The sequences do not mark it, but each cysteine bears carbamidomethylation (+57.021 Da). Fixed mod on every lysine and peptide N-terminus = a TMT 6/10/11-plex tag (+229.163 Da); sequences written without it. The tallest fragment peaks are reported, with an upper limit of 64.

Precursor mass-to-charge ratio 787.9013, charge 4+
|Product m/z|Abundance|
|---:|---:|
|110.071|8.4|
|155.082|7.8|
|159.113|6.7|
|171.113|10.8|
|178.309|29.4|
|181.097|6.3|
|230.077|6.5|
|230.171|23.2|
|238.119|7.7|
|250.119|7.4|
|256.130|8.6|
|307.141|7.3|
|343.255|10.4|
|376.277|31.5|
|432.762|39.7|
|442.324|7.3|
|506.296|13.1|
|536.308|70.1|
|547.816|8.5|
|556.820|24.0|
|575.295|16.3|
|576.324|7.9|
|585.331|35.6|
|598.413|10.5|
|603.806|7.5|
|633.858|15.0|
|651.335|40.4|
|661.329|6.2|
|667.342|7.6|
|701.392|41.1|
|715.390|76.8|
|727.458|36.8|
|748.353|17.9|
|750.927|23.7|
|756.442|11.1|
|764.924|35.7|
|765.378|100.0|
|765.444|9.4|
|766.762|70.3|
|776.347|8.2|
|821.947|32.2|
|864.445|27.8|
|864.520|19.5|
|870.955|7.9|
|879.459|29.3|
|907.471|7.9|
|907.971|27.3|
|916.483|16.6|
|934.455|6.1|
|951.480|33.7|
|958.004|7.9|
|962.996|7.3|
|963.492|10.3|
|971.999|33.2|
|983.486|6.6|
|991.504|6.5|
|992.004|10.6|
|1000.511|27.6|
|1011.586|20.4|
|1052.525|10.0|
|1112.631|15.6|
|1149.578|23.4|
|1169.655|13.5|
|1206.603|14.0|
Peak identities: y4 = 765.378 | b11²⁺ = 715.390 | y2 = 536.308 | y3 = 651.335 | b6²⁺ = 432.762 | b5 = 727.458 | b12²⁺ = 764.924 | b9²⁺ = 585.331 | y6 = 951.480 | b16²⁺ = 971.999 | b13²⁺ = 821.947 | y1 = 376.277 | b14²⁺ = 879.459 | y5 = 864.445 | b17²⁺ = 1000.511 | b15²⁺ = 907.971 | b8²⁺ = 556.820 | y8 = 1149.578 | cleaved tag = 230.171 | b7 = 1011.586 | b6 = 864.520 | y4-NH3 = 748.353 | y8²⁺ = 575.295 | b8 = 1112.631 | b10²⁺ = 633.858 | y9 = 1206.603 | b9 = 1169.655 | b7²⁺ = 506.296 | b17-NH3²⁺ = 992.004 | b4 = 598.413 | b1 = 343.255 | b16-NH3²⁺ = 963.492 | y7 = 1052.525 | internal TGP = 256.130 | b8-H2O²⁺ = 547.816 | immonium H = 110.071 | b9-H2O²⁺ = 576.324 | internal GP = 155.082 | internal TGP-H2O = 238.119 | y9²⁺ = 603.806 | b16-H2O²⁺ = 962.996 | b2 = 442.324 | internal ND = 230.077 | b17-H2O²⁺ = 991.504 | y6-NH3 = 934.455
Suggested sequence: IVGVEHFTGPYVNDGQGPTSVNDCK - confident, 99%
Precursor mass error: +1.9 ppm | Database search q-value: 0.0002 | Order taken from the database: G3-V4

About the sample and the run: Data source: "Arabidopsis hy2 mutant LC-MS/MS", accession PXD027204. Derived from Arabidopsis thaliana. Recorded for this sample: strain: Col-4; material: seedlings; genotype: wild type; medium: half-strength Murashige and Skoog, 1% sucrose, agar; fraction: 5. For digestion, trypsin was used. Measured on Orbitrap Fusion Lumos (HCD).